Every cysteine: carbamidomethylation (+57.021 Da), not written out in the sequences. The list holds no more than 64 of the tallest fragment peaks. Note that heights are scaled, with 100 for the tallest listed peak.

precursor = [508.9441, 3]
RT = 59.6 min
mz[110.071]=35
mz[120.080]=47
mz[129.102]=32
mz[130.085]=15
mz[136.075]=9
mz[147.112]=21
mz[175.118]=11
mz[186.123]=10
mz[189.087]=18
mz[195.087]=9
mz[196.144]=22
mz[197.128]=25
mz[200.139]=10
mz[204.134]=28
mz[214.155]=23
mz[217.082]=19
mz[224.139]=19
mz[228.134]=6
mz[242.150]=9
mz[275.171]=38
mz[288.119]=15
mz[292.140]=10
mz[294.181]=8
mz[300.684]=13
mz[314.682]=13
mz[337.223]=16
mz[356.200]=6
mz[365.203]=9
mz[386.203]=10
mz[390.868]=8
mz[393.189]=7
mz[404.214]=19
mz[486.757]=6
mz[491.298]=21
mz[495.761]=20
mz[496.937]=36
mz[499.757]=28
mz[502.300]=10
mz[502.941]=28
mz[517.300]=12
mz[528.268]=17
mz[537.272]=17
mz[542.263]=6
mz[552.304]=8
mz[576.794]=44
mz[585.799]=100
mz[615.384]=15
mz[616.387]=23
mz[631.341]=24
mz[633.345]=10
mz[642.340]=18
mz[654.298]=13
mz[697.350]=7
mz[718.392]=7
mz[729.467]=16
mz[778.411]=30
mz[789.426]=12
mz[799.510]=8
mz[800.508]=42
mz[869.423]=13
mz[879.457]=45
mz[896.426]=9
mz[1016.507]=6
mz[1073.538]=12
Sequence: QLLPGHTFNIEAGK
Estimated probability: 99%
Modifications: none
Error: +0.6 ppm
Intensity explained: 70%
Backbone bonds with an ion: 12 of 13
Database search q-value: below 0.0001
Measured neutral mass: 1523.810 Da
Order not fixed by the main ion series: Q1-L2
Annotation:
mz,ion
147.11,y(1)
204.13,y(2)
275.17,y(3)
404.21,y(4)
517.30,y(5)
631.34,y(6)
778.41,y(7)
879.46,y(8)
1016.51,y(9)
1073.54,y(10)
537.27,y(10)++
585.80,y(11)++
390.87,y(11)+++
642.34,y(12)++
242.15,b(2)
129.10,y(1)-H2O
130.09,y(1)-NH3
186.12,y(2)-H2O
386.20,y(4)-H2O
499.76,y(9)-H2O++
528.27,y(10)-H2O++
576.79,y(11)-H2O++
224.14,b(2)-H2O
337.22,b(3)-H2O
491.30,b(5)-H2O
314.68,b(6)-H2O++
365.20,b(7)-H2O++
495.76,b(9)-H2O++
552.30,b(10)-H2O++
214.16,a(2)
502.94,precursor-H2O+++
195.09,internal GH
200.14,internal NI-CO
228.13,internal NI
292.14,internal PGH
393.19,internal PGHT
654.30,internal PGHTFN
110.07,immonium H
120.08,immonium F

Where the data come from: The sample under study is from Lathyrus oleraceus. Conditions of this sample: material: chloroplast membrane fraction; extract: sucrose gradient membrane fraction, in-gel tryptic digest. The peptides come from proteins digested with trypsin. Spectra were acquired on Orbitrap Eclipse.